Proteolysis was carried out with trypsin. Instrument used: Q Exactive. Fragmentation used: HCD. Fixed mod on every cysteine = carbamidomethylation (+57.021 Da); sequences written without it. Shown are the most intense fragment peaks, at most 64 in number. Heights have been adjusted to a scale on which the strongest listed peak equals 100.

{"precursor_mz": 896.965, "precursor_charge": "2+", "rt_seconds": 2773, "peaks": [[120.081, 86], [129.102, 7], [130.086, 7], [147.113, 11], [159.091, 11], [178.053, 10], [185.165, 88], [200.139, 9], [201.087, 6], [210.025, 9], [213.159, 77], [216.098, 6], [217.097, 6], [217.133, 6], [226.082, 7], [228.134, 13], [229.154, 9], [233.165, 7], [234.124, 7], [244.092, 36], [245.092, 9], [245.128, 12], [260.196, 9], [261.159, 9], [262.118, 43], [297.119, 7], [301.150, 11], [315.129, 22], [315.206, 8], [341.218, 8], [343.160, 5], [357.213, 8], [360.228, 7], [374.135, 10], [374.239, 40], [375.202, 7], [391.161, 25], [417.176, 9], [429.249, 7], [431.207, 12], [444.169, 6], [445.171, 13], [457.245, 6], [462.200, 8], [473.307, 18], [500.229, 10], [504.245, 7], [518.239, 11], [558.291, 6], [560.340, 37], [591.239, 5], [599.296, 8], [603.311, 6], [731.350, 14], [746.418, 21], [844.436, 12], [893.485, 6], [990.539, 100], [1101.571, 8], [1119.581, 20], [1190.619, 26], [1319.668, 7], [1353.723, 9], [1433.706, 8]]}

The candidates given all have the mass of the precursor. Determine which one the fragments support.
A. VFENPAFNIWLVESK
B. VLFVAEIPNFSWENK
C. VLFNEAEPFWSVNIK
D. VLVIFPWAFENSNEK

Final answer: C, VLFNEAEPFWSVNIK.

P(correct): 99%
Peak identities:
990.539	y8
185.165	a2
120.081	imm(F)
213.159	b2
262.118	internal-FN
374.239	y3
560.340	y5
244.092	internal-NE
1190.619	y10
391.161	internal-FNE
315.129	internal-NEA
746.418	y6
1119.581	y9
473.307	y4
731.350	internal-PFWSVN
228.134	internal-NI
245.128	internal-PF
431.207	internal-PFW
301.150	internal-SVN
159.091	imm(W)
147.113	y1
518.239	internal-PFWS
261.159	internal-LF
260.196	y2
200.139	internal-NI-28
1433.706	y12
357.213	y3-17
462.200	internal-FNEA
1101.571	y9-18
233.165	internal-LF-28
130.086	y1-17
226.082	internal-NE-18
504.245	internal-LFNE
360.228	b3
375.202	internal-LFN
234.124	internal-FN-28
129.102	y1-18
297.119	internal-NEA-18
1319.668	y11
457.245	b4-17
444.169	internal-NEAE
603.311	b5
216.098	internal-NE-28
201.087	internal-EA
217.133	internal-PF-28
893.485	y7